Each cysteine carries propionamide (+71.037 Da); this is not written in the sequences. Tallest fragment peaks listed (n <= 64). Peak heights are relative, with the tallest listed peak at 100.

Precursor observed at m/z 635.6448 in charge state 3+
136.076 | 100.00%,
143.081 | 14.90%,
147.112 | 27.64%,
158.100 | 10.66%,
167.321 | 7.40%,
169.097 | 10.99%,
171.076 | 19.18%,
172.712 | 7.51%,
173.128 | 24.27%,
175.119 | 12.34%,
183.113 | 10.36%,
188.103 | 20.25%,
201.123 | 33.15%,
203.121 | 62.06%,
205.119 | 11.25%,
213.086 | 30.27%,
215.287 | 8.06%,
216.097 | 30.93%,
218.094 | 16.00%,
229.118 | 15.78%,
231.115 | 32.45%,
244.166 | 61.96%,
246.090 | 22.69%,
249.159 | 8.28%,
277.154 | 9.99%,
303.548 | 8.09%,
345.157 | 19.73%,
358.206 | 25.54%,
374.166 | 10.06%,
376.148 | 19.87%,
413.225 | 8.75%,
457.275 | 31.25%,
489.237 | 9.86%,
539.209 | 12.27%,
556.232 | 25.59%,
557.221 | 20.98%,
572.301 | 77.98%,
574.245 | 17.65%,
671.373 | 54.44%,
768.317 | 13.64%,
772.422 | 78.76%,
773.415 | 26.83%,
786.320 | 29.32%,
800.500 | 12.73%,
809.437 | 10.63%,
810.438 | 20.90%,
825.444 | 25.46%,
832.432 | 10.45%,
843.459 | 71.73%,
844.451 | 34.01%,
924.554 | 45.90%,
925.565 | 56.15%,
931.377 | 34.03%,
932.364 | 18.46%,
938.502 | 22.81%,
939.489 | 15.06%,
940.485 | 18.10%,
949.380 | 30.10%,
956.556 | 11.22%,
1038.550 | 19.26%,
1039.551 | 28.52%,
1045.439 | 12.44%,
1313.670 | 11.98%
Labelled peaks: 136.076 is immonium Y | 772.422 is y7 | 572.301 is y5 | 843.459 is y8 | 244.166 is y2 | 671.373 is y6 | 931.377 is b9-H2O | 201.123 is TV internal | 457.275 is y4 | 216.097 is b2 | 213.086 is PD internal | 949.380 is b9 | 786.320 is b8 | 147.112 is y1 | 556.232 is b6-H2O | 358.206 is y3 | 825.444 is y8-H2O | 173.128 is TV-CO internal | 557.221 is b6-NH3 | 188.103 is a2 | 376.148 is PDY internal | 932.364 is b9-NH3 | 574.245 is b6 | 768.317 is b8-H2O | 1045.439 is b10-NH3 | 1313.670 is y12-H2O | 956.556 is y9 | 169.097 is AP internal | 183.113 is TV-H2O internal | 374.166 is b4 | 277.154 is YL internal | 489.237 is PDYL internal | 413.225 is y8-H2O 2+ | 249.159 is YL-CO internal
Shortlist:
1) NTGTEAPDYLATVDVNPK (prob. 99%)
Mods: none
Mass error: -2.0 ppm
Intensity explained: 63%
Bonds covered: 13 of 17
Source protein: Methanethiol oxidase (SELENBP1, Q2KJ32)

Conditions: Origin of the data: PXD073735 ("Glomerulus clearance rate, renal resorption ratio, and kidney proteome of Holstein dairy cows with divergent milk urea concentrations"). The sample was prepared from Bos taurus. Conditions of this sample: strain: German Holstein; material: kidney cortex and medulla; medium: total mixed ration, 15% crude protein. The proteins had been digested by trypsin. The peptides were measured on Q Exactive HF.